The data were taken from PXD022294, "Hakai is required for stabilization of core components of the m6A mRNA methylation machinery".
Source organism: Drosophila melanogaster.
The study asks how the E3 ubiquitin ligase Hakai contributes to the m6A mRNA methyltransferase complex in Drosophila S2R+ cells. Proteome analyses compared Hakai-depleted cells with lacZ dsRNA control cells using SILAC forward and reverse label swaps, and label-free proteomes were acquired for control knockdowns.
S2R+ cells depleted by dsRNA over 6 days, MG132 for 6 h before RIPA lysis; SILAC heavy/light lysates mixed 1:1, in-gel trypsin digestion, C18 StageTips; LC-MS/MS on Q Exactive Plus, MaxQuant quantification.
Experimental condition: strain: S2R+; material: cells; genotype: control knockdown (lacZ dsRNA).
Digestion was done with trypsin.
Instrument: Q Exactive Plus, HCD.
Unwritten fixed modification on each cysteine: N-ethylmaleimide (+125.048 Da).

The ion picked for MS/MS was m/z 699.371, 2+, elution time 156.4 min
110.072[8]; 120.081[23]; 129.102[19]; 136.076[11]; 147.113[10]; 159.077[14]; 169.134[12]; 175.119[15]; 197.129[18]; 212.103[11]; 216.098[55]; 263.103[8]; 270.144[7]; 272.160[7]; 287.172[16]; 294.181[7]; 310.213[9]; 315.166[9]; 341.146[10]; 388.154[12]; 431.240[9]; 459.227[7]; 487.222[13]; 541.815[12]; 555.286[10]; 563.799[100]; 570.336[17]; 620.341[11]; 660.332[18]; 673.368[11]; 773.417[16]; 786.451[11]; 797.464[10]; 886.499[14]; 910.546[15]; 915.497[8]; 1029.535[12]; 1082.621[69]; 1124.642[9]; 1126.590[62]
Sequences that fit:
1. SAIPNEILEHFK (confidence 0.90)
PTMs: none
Elemental formula: C64H100N16O19
Explained intensity: 48%
Bonds covered: 9 of 11
Species: Drosophila melanogaster
Matched peaks: imm. H (110.072), imm. F (120.081), y1-H2O (129.102), y1 (147.113), b2 (159.077), internal-PN (212.103), b3 (272.160), y2 (294.181), internal-PNE (341.146), y3 (431.240), y9-NH3++ (555.286), y9++ (563.799), y10++ (620.341), y5 (673.368), y6 (786.451), y7 (915.497), y8 (1029.535), y9 (1126.590)